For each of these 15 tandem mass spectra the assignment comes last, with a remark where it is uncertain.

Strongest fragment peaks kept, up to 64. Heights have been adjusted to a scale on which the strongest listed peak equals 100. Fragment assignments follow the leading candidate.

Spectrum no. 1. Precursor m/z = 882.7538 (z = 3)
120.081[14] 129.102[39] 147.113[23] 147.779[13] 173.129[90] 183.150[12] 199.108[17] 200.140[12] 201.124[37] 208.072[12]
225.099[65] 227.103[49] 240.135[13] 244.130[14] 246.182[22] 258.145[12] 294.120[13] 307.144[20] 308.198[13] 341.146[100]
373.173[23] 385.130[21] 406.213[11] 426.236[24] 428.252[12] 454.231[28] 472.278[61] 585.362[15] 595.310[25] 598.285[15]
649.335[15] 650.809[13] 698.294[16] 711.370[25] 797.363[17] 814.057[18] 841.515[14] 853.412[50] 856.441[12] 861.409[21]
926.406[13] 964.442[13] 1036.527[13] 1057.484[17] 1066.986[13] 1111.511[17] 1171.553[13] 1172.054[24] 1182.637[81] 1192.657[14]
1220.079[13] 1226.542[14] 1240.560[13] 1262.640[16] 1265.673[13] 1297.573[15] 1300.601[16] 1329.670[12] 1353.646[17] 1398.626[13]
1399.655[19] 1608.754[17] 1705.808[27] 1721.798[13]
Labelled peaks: none
Proposed sequence: no confident match

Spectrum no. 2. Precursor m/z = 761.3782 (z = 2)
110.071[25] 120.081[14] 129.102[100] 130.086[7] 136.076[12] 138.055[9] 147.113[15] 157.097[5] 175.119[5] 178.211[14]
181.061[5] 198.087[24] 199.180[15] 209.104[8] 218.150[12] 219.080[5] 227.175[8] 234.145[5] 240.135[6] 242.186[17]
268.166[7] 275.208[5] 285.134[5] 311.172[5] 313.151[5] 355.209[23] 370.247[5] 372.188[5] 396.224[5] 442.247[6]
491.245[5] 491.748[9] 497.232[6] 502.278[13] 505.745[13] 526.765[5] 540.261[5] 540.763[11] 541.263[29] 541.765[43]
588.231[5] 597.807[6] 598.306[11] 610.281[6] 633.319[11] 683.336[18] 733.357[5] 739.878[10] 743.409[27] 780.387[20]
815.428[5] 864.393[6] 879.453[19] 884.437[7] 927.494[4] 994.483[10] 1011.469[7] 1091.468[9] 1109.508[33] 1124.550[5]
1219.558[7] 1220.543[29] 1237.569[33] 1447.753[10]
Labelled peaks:
110.071  immonium H
120.081  immonium F
129.102  y1-18
130.086  y1-17
147.113  y1
218.150  y2
355.209  y3
372.188  internal-KQD
502.278  y4
610.281  y10-18^2
633.319  y5
683.336  y11^2
780.387  y6
879.453  y7
994.483  y8
1109.508  y9
1219.558  y10-18
1220.543  y10-17
1237.569  y10
Proposed sequence: (+42.01)-LKQDDVFMFHAK at M+1 - 90%
Theoretical neutral mass: 1519.7493 Da

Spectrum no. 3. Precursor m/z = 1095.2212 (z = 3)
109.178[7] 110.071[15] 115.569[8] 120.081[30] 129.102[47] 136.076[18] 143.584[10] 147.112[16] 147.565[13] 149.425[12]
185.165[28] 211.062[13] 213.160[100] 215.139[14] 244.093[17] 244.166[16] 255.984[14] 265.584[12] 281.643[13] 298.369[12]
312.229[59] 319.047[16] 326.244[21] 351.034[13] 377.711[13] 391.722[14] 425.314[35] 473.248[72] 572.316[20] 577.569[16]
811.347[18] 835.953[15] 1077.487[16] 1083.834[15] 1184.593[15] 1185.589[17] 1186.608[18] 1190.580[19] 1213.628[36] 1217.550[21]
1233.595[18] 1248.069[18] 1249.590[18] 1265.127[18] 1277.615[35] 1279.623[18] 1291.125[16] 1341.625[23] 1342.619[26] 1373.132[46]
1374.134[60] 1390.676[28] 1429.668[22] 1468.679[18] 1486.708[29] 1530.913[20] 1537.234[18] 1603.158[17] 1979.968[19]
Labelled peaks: none
Proposed sequence: unidentified

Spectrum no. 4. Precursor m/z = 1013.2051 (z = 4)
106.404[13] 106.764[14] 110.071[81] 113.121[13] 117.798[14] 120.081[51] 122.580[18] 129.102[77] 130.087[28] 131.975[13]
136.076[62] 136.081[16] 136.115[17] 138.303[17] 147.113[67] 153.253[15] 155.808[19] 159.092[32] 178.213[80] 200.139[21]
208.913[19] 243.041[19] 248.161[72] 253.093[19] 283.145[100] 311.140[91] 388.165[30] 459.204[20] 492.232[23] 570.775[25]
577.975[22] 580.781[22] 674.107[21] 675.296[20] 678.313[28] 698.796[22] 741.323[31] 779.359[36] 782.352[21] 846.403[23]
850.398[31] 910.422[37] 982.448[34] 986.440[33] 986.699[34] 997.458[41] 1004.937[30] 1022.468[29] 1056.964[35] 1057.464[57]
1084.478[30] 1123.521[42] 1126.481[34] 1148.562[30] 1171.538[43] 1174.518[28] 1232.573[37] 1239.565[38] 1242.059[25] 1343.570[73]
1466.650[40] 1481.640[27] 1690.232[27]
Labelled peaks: none
Proposed sequence: not identified

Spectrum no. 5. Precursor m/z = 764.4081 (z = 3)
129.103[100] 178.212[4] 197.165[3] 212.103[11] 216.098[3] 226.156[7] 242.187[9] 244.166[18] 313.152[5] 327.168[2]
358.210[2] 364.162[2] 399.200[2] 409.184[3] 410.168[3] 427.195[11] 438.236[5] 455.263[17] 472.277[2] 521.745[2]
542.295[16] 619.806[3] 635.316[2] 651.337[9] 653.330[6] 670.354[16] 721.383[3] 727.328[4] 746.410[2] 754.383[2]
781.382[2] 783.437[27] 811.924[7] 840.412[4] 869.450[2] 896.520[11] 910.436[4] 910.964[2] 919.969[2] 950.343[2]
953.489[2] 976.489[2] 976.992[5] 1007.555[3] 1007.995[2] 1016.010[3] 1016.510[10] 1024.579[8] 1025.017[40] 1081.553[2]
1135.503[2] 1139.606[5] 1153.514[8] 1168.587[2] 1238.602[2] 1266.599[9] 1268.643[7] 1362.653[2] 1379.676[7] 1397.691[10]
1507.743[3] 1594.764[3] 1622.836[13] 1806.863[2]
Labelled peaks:
129.103  y1-18
212.103  internal-PN
216.098  internal-NT
226.156  y2-18
242.187  b2
244.166  y2
313.152  internal-PNT
327.168  y6-17^2
358.210  y3
427.195  internal-PNTN
438.236  y4-17
455.263  y4
542.295  y5
651.337  y17^3
653.330  y6-17
670.354  y6
727.328  internal-PKEEDQ
754.383  b13^2
783.437  y7
811.924  y14^2
896.520  y8
910.964  y16-17^2
976.489  y17^2
976.992  y17^2+i
1007.555  y9-17
1016.010  y18-18^2
1016.510  y18-17^2
1024.579  y9
1025.017  y18^2
1139.606  y10
1268.643  y11
1379.676  y12-18
1397.691  y12
1622.836  y14
Proposed sequence: IKPNTNPKEEDQIIQSPNPK at M+1 - 90%
Theoretical neutral mass: 2289.1965 Da

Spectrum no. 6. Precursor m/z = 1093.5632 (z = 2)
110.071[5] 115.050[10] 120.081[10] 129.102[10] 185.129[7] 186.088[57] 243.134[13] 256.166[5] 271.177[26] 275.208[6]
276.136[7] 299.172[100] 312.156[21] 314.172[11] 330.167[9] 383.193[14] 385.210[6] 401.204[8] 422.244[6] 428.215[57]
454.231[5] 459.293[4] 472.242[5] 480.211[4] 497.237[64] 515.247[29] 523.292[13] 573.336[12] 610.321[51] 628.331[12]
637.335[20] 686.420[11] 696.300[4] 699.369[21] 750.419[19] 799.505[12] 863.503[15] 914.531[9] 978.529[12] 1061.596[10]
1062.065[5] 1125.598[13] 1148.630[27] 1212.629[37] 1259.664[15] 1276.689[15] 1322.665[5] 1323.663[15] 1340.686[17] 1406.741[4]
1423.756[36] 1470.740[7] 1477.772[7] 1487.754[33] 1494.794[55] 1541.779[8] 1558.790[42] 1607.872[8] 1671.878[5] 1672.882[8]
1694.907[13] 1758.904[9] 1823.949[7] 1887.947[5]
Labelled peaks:
120.081  immonium F
129.102  y1-18
275.208  y2
312.156  internal-LES-18
314.172  internal-ALE
330.167  internal-LES
401.204  internal-ALES
422.244  y3
459.293  y4-64
523.292  y4
573.336  y5-64
637.335  y5
686.420  y6-64
750.419  y6
799.505  y7-64
863.503  y7
914.531  y8-64
978.529  y8
1061.596  y9-64
1125.598  y9
1148.630  y10-64
1212.629  y10
1276.689  y11-64
1323.663  y11-17
1340.686  y11
1423.756  y12-64
1470.740  y12-17
1487.754  y12
1494.794  y13-64
1541.779  y13-17
1558.790  y13
1607.872  y14-64
1671.878  y14
1672.882  y14+i
1694.907  y15-64
1758.904  y15
1823.949  y16-64
1887.947  y16
Proposed sequence: (+42.01)-AALESIAFQSFDILNTM(+15.99)KK at M+1 - 99%
Theoretical neutral mass: 2184.1137 Da

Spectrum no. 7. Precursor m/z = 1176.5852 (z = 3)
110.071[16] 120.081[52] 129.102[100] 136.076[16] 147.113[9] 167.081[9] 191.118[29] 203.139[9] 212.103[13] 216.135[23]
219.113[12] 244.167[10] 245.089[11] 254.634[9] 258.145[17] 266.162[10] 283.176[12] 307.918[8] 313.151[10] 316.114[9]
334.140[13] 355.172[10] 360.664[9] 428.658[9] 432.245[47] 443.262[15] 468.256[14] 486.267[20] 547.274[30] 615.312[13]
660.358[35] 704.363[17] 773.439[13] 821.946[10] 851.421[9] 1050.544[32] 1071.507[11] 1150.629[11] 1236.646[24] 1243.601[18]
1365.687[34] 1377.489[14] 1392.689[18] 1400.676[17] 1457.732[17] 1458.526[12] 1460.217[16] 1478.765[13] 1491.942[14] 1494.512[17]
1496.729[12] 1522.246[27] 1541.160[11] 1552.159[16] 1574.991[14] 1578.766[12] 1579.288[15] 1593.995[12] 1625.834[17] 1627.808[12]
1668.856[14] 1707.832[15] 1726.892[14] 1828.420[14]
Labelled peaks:
120.081  immonium F
129.102  y1-18
136.076  immonium Y
147.113  y1
258.145  y2-18
432.245  y4
547.274  y5
660.358  y6
773.439  y7
1050.544  y9
1236.646  y11
1365.687  y12
1400.676  b12
1478.765  y13
1625.834  y14
1726.892  y15
Proposed sequence: (+42.01)-N(+0.98)SKLEITVDENNSDAKTFLESVNYIIDGVEK - 35% / (+42.01)-NSKLEITVDENN(+0.98)SDAKTFLESVNYIIDGVEK - 30% / (+42.01)-NSKLEITVDEN(+0.98)NSDAKTFLESVNYIIDGVEK - 25%

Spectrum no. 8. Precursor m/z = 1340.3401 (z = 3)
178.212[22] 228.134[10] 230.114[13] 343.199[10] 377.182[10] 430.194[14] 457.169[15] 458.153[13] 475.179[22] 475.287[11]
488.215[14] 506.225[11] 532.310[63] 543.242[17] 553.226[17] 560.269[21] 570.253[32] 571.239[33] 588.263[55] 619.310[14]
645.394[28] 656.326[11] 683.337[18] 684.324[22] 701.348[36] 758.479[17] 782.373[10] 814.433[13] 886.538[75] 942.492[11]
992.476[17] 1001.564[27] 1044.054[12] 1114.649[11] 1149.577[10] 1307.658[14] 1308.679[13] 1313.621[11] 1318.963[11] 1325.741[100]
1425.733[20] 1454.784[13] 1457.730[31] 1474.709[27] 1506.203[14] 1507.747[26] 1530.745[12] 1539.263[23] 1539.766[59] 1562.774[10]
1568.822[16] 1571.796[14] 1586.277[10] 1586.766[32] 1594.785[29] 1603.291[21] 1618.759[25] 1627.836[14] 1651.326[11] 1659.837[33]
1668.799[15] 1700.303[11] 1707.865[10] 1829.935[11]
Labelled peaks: none
Proposed sequence: none found

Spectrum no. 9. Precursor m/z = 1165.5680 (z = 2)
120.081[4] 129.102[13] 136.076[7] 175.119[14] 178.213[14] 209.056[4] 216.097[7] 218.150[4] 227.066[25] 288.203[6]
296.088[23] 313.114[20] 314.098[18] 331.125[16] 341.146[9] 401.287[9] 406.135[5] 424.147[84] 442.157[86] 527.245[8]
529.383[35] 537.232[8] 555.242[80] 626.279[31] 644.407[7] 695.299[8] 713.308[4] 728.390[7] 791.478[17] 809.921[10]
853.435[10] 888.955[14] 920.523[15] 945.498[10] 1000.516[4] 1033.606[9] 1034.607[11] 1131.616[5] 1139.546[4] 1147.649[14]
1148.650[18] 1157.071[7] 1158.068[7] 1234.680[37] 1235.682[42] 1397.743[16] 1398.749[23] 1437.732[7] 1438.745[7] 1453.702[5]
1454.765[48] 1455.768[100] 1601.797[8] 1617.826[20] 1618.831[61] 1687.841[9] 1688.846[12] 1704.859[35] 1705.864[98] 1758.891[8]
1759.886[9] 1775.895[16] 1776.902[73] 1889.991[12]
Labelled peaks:
120.081  immonium F
136.076  immonium Y
175.119  y1
209.056  b2-18
216.097  internal-SQ
227.066  b2
288.203  y2
296.088  b3-18
313.114  internal-N(+0.98)SQ-18
314.098  b3
331.125  internal-N(+0.98)SQ
401.287  y3
424.147  b4-18
442.157  b4
527.245  a5
529.383  y4
537.232  b5-18
555.242  b5
626.279  b6
644.407  y5
695.299  b7-18
713.308  b7
791.478  y6
920.523  y7
1000.516  y17-17^2
1033.606  y8
1034.607  y8+i
1147.649  y9
1148.650  y9+i
1234.680  y10
1235.682  y10+i
1397.743  y11
1398.749  y11+i
1437.732  y12-17
1438.745  y12-17+i
1454.765  y12
1617.826  y13
1687.841  y14-17
1688.846  y14-17+i
1704.859  y14
1775.895  y15
Proposed sequence: (-18.01)-EN(+0.98)SQLASYGYSNLEFDKLIR - 99%
Theoretical neutral mass: 2329.1226 Da

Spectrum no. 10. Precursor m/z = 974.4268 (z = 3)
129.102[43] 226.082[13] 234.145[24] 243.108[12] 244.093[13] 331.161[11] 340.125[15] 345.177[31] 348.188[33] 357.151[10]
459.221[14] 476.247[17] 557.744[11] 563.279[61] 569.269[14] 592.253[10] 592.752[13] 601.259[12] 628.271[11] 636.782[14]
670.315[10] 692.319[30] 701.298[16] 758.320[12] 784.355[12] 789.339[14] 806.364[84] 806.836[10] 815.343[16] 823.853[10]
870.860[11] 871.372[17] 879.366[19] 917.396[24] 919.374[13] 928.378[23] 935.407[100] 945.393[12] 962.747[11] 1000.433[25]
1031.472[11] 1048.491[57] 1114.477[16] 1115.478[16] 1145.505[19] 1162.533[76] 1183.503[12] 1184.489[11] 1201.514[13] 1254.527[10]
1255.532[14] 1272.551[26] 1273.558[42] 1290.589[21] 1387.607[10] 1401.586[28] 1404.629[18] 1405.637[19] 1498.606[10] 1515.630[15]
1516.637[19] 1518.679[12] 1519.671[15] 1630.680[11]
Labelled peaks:
129.102  y1-18
226.082  internal-EN-18
234.145  y2
243.108  internal-NQ
244.093  internal-EN
331.161  y3-17
340.125  internal-N(+0.98)SH
345.177  b3
348.188  y3
357.151  internal-NNQ
459.221  y4-17
476.247  y4
557.744  b10^2
563.279  y5
569.269  b5
592.253  b11-18^2
592.752  b11-18^2+i
601.259  b11^2
636.782  b12^2
670.315  b6
692.319  y6
701.298  b13^2
758.320  b14^2
784.355  b7
789.339  y7-17
806.364  y7
806.836  b15-17^2
815.343  b15^2
870.860  b16-17^2
871.372  b16-17^2+i
879.366  b16^2
917.396  y8-18
935.407  y8
1000.433  b9
1031.472  y9-17
1048.491  y9
1114.477  b10
1115.478  b10+i
1145.505  y10-17
1162.533  y10
1183.503  b11-18
1184.489  b11-17
1201.514  b11
1254.527  b12-18
1255.532  b12-18+i
1272.551  b12
1273.558  y11-17
1290.589  y11
1387.607  y12-17
1401.586  b13
1404.629  y12
1405.637  y12+i
1498.606  b14-17
1515.630  b14
1516.637  b14+i
1518.679  y13
1519.671  y13+i
1630.680  y14-17
Proposed sequence: KTN(+0.98)SHTNSENSAENNQNLENESQNSK at M+2 - 98%
Theoretical neutral mass: 2918.2510 Da

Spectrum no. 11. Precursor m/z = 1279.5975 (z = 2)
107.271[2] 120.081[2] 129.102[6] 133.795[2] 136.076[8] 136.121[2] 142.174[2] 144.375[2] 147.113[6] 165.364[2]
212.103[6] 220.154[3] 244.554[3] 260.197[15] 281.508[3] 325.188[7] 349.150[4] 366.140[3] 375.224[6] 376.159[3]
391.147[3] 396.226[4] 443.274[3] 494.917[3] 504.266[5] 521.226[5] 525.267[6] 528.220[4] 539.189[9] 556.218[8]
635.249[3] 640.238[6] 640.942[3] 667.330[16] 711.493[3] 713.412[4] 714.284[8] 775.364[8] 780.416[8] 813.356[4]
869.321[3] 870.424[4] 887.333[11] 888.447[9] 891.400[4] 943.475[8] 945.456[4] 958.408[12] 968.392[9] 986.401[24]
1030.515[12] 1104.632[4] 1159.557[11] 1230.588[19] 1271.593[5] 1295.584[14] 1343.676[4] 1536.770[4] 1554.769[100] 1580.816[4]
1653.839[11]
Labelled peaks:
129.102  y1-18
136.076  immonium Y
147.113  y1
212.103  internal-PN
260.197  y2
325.188  internal-PNI
375.224  y3
396.226  internal-PNIA
504.266  y4
521.226  internal-LYED
525.267  internal-PNIAE
667.330  y5
780.416  y6
943.475  y7
1030.515  y8
1159.557  y9
1230.588  y10
1343.676  y11
1536.770  y13-18
1554.769  y13
1653.839  y14
Proposed sequence: N(+0.98)DKWTGW(+15.99)VPNIAESYLYEDIK - 50% / N(+0.98)DKW(+15.99)TGWVPNIAESYLYEDIK - 35% / NDKW(+15.99)TGWVPNIAESYLYEDIK at M+1 - 5%

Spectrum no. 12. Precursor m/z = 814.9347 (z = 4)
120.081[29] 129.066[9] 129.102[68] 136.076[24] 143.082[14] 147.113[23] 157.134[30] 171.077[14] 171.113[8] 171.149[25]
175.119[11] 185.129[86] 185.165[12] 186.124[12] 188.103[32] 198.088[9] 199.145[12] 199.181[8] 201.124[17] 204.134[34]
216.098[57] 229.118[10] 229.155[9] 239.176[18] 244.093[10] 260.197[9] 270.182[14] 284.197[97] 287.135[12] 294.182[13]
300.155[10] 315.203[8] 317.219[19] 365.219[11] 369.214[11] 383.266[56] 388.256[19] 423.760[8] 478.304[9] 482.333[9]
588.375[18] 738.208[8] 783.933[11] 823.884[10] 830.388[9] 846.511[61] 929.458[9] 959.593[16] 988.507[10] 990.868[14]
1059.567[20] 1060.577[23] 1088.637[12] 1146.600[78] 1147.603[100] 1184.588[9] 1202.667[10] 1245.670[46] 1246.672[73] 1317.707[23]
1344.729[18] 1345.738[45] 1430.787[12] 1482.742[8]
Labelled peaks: none
Proposed sequence: no peptide assigned

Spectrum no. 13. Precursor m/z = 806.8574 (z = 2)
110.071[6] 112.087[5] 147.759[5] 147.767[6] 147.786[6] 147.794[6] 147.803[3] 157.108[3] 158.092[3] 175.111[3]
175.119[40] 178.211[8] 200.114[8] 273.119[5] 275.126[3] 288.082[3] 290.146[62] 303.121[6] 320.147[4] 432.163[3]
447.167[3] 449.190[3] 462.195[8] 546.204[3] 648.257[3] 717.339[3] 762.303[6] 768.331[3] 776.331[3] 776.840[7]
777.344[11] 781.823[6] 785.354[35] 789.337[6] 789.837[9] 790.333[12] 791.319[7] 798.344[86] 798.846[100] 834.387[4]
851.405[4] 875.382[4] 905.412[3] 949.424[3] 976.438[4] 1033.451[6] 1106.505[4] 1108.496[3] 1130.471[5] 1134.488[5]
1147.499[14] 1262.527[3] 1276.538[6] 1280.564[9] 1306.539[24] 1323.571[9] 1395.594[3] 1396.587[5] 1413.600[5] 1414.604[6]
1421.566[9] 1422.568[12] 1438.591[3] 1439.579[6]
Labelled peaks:
110.071  immonium H
112.087  immonium R-17
157.108  y1-18
158.092  y1-17
175.119  y1
273.119  y2-17
288.082  internal-GDD
290.146  y2
462.195  y4
648.257  y6
762.303  y7
875.382  y8
976.438  y9
1033.451  y10
1130.471  y11-17
1147.499  y11
1276.538  y12
1395.594  y13-18
1396.587  y13-17
1413.600  y13
1414.604  y13+i
Proposed sequence: (+42.01)-RHENGTINGEGDDR at M+1 - 80% / (+42.01)-RHEN(+0.98)GTINGEGDDR - 10%

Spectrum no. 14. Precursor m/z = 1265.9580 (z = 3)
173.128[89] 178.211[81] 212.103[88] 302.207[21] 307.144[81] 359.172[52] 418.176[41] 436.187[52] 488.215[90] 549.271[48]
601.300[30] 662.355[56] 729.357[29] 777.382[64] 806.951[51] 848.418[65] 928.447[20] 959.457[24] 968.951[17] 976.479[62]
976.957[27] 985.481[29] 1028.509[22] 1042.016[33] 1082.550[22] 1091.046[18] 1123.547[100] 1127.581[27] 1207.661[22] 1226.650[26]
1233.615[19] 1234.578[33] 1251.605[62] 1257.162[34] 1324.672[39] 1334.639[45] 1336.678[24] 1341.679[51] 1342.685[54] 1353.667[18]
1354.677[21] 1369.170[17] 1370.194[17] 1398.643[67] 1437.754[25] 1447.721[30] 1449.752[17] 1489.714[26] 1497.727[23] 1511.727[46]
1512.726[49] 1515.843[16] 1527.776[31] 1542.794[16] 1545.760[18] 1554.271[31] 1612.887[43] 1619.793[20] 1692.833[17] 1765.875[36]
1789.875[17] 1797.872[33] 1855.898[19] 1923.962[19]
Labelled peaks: none
Proposed sequence: unassigned

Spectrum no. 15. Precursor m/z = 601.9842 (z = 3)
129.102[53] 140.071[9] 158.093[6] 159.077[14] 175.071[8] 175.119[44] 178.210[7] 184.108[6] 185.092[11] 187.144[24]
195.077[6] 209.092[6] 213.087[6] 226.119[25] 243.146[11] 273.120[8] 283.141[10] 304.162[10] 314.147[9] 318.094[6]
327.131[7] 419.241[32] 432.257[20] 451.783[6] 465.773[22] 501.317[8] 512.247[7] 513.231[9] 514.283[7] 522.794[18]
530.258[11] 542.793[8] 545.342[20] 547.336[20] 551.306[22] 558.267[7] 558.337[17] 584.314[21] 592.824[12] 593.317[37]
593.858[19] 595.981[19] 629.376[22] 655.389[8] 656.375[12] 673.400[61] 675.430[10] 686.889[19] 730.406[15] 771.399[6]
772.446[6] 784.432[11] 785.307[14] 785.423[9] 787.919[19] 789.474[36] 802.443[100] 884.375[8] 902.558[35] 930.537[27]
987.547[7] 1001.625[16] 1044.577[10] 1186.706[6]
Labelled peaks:
158.093  y1-17
175.119  y1
213.087  b2-17
318.094  internal-N(+0.98)SD
327.131  b3-18
419.241  y3
451.783  y7^2
501.317  y8^2
547.336  y4
593.858  y10^2
595.981  parent-18^3
629.376  y11^2
675.430  y5
686.889  y12^2
730.406  y13^2
772.446  y6-17
785.307  b8-18
787.919  y14^2
789.474  y6
884.375  b9-18
902.558  y7
1001.625  y8
1186.706  y10
Proposed sequence: QTN(+0.98)SDAGQVINKKPFR - 95%
Theoretical neutral mass: 1802.9275 Da

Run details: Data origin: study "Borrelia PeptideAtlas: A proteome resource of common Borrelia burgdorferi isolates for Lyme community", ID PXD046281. The specimen is from Borreliella burgdorferi. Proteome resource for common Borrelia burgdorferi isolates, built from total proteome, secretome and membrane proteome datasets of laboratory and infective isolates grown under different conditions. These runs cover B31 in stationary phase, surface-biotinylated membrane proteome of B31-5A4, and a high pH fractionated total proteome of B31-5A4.